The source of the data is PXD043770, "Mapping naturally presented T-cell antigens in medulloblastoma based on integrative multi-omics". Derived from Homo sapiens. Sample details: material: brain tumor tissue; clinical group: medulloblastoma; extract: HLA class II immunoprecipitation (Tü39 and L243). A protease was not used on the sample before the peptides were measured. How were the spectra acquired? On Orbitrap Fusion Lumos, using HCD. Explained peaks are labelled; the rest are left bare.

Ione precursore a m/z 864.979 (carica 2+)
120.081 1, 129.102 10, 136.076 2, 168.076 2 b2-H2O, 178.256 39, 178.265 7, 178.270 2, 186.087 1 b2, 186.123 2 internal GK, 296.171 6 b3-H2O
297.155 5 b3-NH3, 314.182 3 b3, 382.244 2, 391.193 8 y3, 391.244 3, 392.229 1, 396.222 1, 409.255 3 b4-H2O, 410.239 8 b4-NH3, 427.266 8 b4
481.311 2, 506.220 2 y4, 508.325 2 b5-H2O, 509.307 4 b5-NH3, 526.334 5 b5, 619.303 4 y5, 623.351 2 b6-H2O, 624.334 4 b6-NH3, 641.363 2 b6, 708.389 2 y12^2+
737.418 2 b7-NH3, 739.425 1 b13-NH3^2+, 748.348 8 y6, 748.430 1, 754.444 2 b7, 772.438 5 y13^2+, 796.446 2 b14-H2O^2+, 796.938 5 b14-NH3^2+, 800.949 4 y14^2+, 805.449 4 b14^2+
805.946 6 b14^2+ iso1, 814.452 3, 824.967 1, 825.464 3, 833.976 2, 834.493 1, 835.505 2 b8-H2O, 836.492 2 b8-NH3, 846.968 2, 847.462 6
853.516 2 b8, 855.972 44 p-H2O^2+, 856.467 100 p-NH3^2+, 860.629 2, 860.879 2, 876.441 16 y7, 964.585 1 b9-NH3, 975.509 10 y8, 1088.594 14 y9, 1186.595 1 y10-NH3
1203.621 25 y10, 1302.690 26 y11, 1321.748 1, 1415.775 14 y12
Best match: QGKIVDLVKELDRDT
Confidence: 0.99
Other candidates: nothing close
Monoisotopic mass: 1727.9418 Da; Intensity explained: 80%; Bond coverage: 13 of 14; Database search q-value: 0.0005; Protein match: Alpha-1-antitrypsin (SERPINA1, P01009); Location: 190-204; Organism: Homo sapiens; Order not shown by the fragments: R13-D14